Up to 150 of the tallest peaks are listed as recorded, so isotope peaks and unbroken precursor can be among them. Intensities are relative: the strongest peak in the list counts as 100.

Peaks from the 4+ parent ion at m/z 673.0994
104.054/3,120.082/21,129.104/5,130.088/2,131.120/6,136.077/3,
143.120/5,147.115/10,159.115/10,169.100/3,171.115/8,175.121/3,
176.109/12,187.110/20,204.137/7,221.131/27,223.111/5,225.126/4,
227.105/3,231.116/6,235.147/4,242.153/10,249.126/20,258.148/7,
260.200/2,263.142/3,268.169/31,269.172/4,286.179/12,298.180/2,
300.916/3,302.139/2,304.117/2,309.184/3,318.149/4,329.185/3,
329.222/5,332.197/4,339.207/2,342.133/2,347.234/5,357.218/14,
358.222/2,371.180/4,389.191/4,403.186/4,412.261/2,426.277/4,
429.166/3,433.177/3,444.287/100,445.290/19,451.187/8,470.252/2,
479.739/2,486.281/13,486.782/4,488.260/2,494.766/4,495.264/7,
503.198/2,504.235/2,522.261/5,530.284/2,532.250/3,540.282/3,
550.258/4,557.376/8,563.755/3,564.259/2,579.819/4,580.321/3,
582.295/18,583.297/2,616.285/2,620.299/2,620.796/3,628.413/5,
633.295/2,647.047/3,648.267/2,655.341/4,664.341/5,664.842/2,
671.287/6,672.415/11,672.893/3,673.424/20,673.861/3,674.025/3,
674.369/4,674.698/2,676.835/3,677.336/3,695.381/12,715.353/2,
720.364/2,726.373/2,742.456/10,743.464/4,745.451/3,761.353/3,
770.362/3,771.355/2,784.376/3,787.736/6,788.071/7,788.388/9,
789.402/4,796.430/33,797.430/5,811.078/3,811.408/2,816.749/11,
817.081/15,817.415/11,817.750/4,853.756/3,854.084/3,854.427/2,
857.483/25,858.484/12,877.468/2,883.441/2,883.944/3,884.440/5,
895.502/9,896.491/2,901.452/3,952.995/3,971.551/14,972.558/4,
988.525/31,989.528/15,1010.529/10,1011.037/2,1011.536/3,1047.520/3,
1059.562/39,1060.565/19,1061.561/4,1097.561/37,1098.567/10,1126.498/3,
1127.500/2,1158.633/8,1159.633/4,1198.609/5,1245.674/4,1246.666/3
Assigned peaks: 175.121 is y1 +R, 648.267 is y5, 761.353 is y6 +I, 1126.498 is y10, 563.755 is y10^2+, 620.299 is y11^2+ +I, 676.835 is y12^2+ +L, 726.373 is y13^2+ +V, 1010.529 is y18^2+, 787.736 is y21^3+ +PED, 816.749 is y22^3+ +S, 242.153 is b2 +IQ, 329.185 is b3 +S, 896.491 is b17^2+, 952.995 is y17-H2O^2+, 225.126 is b2-NH3, 504.235 is b9-NH3^2+, 564.259 is y10^2+ isotope, 620.796 is y11^2+ isotope, 677.336 is y12^2+ isotope, 788.071 is y21^3+ isotope, 817.081 is y22^3+ isotope, 817.415 is y22^3+ 2nd isotope, 817.750 is y22^3+ 3rd isotope, 1011.037 is y18^2+ isotope, 1011.536 is y18^2+ 2nd isotope, 1127.500 is y10 isotope
Sequence: IQSPEDPEKTLVLIGNGHIDENDR (0.90)
PTMs: none
Elemental formula: C114H185N33O42
Theoretical neutral mass: 2688.3355 Da
Precursor error: +12.3 ppm
Share of listed intensity explained: 12%
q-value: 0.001
Protein: DNA-directed RNA polymerase subunit beta (rpoB, A0AB35G0Y6)
Residues: 357-380
Precursor neutral mass: 2688.368 Da
Residues whose order the peaks leave open: I1-Q2, P4-D6, P7-L11, G15-G17, D20-D23
Probable co-eluting peptide: FTSDVTLSYQGK, 2+, precursor 673.34. Ions: 147.115 is y1, 204.137 is y2, 249.126 is b2, 332.197 is y3, 451.187 is b4, 495.264 is y4, 550.258 is b5, 582.295 is y5, 695.381 is y6, 796.430 is y7, 895.502 is y8, 1097.561 is y10, 1198.609 is y11

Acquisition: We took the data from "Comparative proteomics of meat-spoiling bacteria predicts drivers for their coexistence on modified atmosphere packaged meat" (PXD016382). Sample details: material: bacterial cells; medium: meat simulation medium; time: exponential growth phase. Protease used: trypsin. Setup: Q Exactive HF-X, HCD.